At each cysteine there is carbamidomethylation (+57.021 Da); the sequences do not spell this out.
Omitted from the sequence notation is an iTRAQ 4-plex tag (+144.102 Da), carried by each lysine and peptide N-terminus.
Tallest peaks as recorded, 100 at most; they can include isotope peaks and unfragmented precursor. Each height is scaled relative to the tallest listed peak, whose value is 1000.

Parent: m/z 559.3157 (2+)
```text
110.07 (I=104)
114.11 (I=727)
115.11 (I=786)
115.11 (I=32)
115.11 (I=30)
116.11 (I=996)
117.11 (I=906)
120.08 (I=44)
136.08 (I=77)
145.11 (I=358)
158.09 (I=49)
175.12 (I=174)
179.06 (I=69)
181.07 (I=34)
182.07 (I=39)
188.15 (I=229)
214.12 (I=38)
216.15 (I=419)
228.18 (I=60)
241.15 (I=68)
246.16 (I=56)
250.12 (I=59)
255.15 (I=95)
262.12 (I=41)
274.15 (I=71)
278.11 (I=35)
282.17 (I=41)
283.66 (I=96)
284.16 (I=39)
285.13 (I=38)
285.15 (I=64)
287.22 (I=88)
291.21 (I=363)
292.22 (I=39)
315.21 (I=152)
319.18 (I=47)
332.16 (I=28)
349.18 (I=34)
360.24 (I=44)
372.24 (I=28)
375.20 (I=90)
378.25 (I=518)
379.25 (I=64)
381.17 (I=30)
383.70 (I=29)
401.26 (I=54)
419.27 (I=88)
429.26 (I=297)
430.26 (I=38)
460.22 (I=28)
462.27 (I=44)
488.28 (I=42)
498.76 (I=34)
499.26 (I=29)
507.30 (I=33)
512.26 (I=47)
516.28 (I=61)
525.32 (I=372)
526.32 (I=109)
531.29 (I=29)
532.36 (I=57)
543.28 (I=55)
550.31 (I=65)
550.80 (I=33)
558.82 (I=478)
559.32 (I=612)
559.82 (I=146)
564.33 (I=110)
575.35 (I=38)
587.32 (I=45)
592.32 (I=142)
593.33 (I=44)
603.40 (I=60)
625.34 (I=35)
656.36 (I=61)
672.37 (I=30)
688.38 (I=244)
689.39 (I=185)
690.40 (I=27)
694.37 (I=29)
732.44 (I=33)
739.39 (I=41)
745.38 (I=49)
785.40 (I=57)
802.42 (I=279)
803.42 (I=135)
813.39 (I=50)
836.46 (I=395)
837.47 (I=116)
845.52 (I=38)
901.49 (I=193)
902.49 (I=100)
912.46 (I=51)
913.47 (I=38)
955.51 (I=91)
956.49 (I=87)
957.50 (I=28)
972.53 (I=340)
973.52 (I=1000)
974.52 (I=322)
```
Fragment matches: 291.21 = y1+ +K | 378.25 = y2+ +S | 525.32 = y3+ +F | 688.38 = y4+ +Y | 802.42 = y5+ +N | 901.49 = y6+ +V | 216.15 = b1+ +A | 315.21 = b2+ +V | 429.26 = b3+ +N | 592.32 = b4+ +Y | 739.39 = b5+ +F | 360.24 = y2-H2O+ | 507.30 = y3-H2O+ | 785.40 = y5-NH3+ | 188.15 = a1+ | 287.22 = a2+ | 401.26 = a3+ | 564.33 = a4+ | 550.31 = p-NH3++ | 558.82 = p++ | 214.12 = int(VN) | 250.12 = int(NY-CO) | 278.11 = int(NY) | 120.08 = F immonium | 136.08 = Y immonium | 145.11 = whole tag | 114.11 = reporter ion | 115.11 = reporter ion | 115.11 = reporter ion | 115.11 = reporter ion | 116.11 = reporter ion | 117.11 = reporter ion | 292.22 = y1+ isotope | 379.25 = y2+ isotope | 430.26 = b3+ isotope | 526.32 = y3+ isotope | 559.32 = p++ isotope | 559.82 = p++ 2nd isotope | 593.33 = b4+ isotope | 803.42 = y5+ isotope | 902.49 = y6+ isotope
First choice: AVNYFSK picked at isotope +1
Match confidence: 90%
Modifications: only the fixed ones
Chemical formula: C47[13C]6H81N11[15N]2O13
Calculated monoisotopic mass: 1115.6219 Da
Intensity explained: 65%
Bond coverage: 6 of 6
Measured neutral mass: 1116.617 Da (M+1 peak)
Order not shown by the fragments: none

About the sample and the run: Biological source: Mus musculus. Sample details: material: sperm; itraq mix: Cmtm4 knockout and wild type. Digest: trypsin. The measurements were made on Q Exactive.